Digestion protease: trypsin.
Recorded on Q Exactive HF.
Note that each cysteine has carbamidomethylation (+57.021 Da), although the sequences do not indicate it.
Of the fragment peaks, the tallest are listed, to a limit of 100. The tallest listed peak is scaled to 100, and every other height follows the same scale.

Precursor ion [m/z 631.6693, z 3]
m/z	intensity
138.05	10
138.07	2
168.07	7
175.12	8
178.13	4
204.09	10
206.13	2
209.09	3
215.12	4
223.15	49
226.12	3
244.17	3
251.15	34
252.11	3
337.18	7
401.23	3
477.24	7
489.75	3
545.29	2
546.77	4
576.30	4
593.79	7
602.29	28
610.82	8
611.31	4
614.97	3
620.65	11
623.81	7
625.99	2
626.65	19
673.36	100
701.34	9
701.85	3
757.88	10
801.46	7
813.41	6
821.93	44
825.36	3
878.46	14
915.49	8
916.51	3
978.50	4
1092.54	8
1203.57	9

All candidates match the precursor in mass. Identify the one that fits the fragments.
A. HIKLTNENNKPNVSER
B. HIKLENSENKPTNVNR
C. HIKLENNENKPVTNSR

HIKLENNENKPVTNSR, labeled C. Matched ions (b and y): 7 for A, 6 for B and 18 for C.

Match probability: 99%
Assigned peaks:
ion	m/z
y1	175.12
y4	477.24
y5	576.30
y6	673.36
y6^2	337.18
y7	801.46
y7^2	401.23
y8	915.49
y12^2	701.34
y13^2	757.88
y14^2	821.93
y15^2	878.46
b2	251.15
b8	978.50
b8^2	489.75
b9	1092.54
b9^2	546.77
b10^2	610.82
y14-NH3^2	813.41
a2	223.15
precursor-NH3^3	625.99